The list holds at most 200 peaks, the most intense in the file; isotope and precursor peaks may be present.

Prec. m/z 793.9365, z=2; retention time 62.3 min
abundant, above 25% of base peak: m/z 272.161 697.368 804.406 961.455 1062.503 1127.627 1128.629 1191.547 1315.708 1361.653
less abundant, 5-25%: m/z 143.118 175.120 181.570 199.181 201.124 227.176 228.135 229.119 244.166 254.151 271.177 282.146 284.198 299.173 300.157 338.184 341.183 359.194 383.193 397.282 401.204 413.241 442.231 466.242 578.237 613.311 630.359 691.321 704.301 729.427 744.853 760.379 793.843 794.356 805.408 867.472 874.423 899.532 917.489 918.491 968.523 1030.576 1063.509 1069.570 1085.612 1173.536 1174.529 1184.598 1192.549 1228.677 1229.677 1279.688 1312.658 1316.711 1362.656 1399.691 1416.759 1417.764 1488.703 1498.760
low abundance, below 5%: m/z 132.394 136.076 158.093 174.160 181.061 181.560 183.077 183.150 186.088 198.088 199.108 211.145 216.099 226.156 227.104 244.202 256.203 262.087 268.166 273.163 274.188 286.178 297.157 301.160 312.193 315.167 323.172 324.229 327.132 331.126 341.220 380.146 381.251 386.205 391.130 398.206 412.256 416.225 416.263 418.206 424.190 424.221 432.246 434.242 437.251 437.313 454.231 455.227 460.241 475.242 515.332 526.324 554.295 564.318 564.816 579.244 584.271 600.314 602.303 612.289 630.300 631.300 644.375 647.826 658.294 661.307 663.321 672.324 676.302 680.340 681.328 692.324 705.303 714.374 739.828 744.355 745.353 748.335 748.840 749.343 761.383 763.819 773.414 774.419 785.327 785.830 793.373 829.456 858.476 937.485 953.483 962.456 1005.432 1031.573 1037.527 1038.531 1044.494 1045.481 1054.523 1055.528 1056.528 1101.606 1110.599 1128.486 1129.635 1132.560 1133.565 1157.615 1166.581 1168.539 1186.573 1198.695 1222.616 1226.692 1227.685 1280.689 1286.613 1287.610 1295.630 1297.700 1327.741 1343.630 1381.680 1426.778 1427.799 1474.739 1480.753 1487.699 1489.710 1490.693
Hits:
  K(ac)TSTPLILIC(cam)NER - almost certain
Mods: acetylation on K1 and carbamidomethylation on C10
Monoisotopic mass: 1585.8498 Da
Error: +5.5 ppm
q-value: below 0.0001
Source protein: Replication factor C subunit 1 (RFC1, P38630)
Taxon: Saccharomyces cerevisiae
Observed mass: 1585.858 Da
Ion assignments: a1 at 143.118 | y1-NH3 at 158.093 | y1 at 175.120 | a2 at 244.166 | b2-H2O at 254.151 | b2 at 272.161 | b2 iso1 at 273.163 | int. TPL at 312.193 | int. PLI at 324.229 | b3-H2O at 341.183 | b3 at 359.194 | y3 at 418.206 | a4 at 432.246 | int. PLIL at 437.313 | b4-H2O at 442.231 | b4 at 460.241 | y9++ at 564.318 | y9++ iso1 at 564.816 | y4 at 578.237 | y4 iso1 at 579.244 | y5 at 691.321 | y5 iso1 at 692.324 | y6 at 804.406 | y6 iso1 at 805.408 | y7 at 917.489 | y7 iso1 at 918.491 | y8 at 1030.576 | y8 iso1 at 1031.573 | y9-NH3 at 1110.599 | y9 at 1127.627 | y9 iso1 at 1128.629 | y9 iso2 at 1129.635 | y10 at 1228.677 | y10 iso1 at 1229.677 | y11-H2O at 1297.700 | y11 at 1315.708 | y11 iso1 at 1316.711 | y12 at 1416.759 | y12 iso1 at 1417.764

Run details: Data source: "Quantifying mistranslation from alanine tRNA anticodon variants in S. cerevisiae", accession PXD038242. Sample origin: Saccharomyces cerevisiae. The sample: material: cells; medium: medium lacking leucine and uracil. Digested with trypsin. Spectra were recorded on Orbitrap Eclipse using HCD fragmentation.